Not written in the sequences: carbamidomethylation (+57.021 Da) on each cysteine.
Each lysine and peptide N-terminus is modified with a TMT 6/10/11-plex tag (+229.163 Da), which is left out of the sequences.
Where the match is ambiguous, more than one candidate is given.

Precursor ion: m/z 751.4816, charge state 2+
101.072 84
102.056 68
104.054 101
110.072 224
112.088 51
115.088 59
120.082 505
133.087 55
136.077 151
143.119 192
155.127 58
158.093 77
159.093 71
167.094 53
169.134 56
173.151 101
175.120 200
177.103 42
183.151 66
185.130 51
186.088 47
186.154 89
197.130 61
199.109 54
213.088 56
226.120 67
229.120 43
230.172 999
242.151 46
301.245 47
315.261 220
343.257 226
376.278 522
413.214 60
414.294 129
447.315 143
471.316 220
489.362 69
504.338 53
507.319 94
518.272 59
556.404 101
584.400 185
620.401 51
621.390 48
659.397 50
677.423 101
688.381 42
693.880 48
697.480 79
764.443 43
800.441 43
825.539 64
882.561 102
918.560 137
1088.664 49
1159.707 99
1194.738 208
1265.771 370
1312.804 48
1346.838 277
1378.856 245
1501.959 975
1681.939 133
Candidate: IAGILQGIMK (confidence 99%)
PTMs: only the fixed ones
Mass error: +1.3 ppm
Matched intensity: 51%
Bonds covered: 9 of 9
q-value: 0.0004
Protein match: Phosphotransferase family protein (H16_A1099, Q0KCN1)
Residues: 314-323
Species: Cupriavidus necator
Precursor neutral mass: 1500.949 Da
Order not fixed by the main ion series: none
Annotation:
Imm-Q	101.072
Imm-M	104.054
intact tag	230.172
internal AGI	242.151
a1	315.261
b1	343.257
y1	376.278
b2	414.294
b3	471.316
y2	507.319
a4	556.404
b4	584.400
y3	620.401
y4	677.423
b5	697.480
b6	825.539
b7	882.561
y6	918.560
y8	1088.664
y9	1159.707
precursor	1501.959

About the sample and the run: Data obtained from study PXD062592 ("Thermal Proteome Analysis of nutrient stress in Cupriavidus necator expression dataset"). Organism: Cupriavidus necator H16. Sample details: strain: H16; material: cells. The peptides come from proteins digested with trypsin. Data acquired on Q Exactive. Multiply charged fragments may be listed at their singly charged m/z, since the data were charge-deconvoluted.